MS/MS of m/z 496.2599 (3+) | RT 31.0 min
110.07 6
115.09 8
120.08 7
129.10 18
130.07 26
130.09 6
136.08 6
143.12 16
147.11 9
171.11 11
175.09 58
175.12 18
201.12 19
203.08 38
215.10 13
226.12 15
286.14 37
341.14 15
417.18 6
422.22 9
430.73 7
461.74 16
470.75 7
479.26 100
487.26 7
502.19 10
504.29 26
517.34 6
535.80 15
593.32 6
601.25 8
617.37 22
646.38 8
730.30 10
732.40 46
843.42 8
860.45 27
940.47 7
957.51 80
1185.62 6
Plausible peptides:
1) MAVDLPQDISNKR (99%)
Modifications: none
Elemental formula: C62H107N19O21S
Calculated monoisotopic mass: 1485.7610 Da
Mass error: -2.1 ppm
Intensity explained: 80%
Bonds covered: 9 of 12
Source protein: G patch domain-containing protein 2 (GPATCH2, Q9NW75)
Residues: 167-179
Neutral mass: 1485.758 Da
Fragment matches:
y1	175.12
y4	504.29
y5	617.37
y6	732.40
y7	860.45
y7^2	430.73
y8	957.51
y8^2	479.26
y9^2	535.80
y10	1185.62
y10^2	593.32
b2	203.08
b4	417.18
y4-NH3	487.26
y7-NH3^2	422.22
y8-NH3	940.47
y8-NH3^2	470.75
a2	175.09
internal AV-CO	143.12
internal AV	171.11
internal IS	201.12
internal VD	215.10
internal PQ	226.12
internal AVD	286.14
internal PQD	341.14

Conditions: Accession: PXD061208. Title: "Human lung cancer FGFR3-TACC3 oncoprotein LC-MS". This sample is of Homo sapiens origin. Sample conditions: strain: A549; material: cell lysate immunoprecipitate; genotype: FGFR3 overexpression; extract: anti-FLAG immunoprecipitation. Proteins were cut into peptides with trypsin. Acquired on Orbitrap Exploris 480 with HCD.